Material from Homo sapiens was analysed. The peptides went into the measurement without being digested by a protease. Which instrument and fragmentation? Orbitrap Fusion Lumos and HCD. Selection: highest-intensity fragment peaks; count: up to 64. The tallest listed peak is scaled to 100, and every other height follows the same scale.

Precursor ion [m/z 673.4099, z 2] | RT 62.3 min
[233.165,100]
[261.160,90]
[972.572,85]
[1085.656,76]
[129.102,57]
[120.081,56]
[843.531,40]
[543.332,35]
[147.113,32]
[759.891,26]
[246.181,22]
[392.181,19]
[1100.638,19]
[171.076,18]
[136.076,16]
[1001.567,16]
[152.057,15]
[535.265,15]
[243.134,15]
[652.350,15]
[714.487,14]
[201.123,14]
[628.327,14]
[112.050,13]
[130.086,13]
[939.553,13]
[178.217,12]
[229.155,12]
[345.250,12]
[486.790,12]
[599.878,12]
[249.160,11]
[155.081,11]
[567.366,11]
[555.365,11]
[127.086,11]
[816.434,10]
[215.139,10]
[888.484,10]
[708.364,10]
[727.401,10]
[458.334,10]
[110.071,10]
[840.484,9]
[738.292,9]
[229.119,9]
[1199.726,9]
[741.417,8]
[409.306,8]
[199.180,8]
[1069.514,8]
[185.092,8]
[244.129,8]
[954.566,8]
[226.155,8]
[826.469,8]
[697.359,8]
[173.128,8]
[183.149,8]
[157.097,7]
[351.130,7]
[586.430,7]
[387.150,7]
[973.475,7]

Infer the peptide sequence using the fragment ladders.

Precursor record: m/z 673.4099 | charge 2+ | neutral mass 1344.805 Da.

Series: y; read from: C-terminus; start: water plus a proton (19.018):
y1 147.113: +128.095 = K
y2 246.181: +99.068 = V
y3 345.250: +99.069 = V
y4 458.334: +113.084 = L/I
y5 586.430: +128.096 = K
y6 714.487: +128.057 = Q
y7 843.531: +129.044 = E
y8 972.572: +129.041 = E
y9 1085.656: +113.084 = L/I
Gap from the last y ion to MH+: 260.16 = a gap (could be F + L/I, in either order)

Series: b; read from: N-terminus; start: a proton (1.007):
b2 261.160: +260.153 = a gap (could be F + L/I, in either order)
b ion 888.484: +627.324 = a gap of unknown composition
b ion 1001.567: +113.083 = L/I
b ion 1100.638: +99.071 = V
What is left from the last b ion to MH+ less water: 227.16 = a gap (could be K + V, in either order)

Sequence with mass gaps: [260.153]LEEQKLVVK. Each L may be isoleucine.

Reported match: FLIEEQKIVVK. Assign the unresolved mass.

FL weighs 260.152, for the gap of 260.153.
The whole peptide comes to 1344.802 Da, against 1344.805 measured.

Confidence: 99%
Assigned peaks: 233.165: a2+ | 261.160: b2+ | 972.572: y8+ | 1085.656: y9+ | 129.102: y1-H2O+ | 120.081: F immonium | 843.531: y7+ | 543.332: y9++ | 147.113: y1+ | 246.181: y2+ | 1100.638: b9+ | 1001.567: b8+ | 243.134: internal-IE | 714.487: y6+ | 130.086: y1-NH3+ | 229.155: y2-NH3+ | 345.250: y3+ | 486.790: y8++ | 599.878: y10++ | 215.139: internal-IE-CO | 888.484: b7+ | 458.334: y4+ | 954.566: y8-H2O+ | 586.430: y5+ | 387.150: internal-EEQ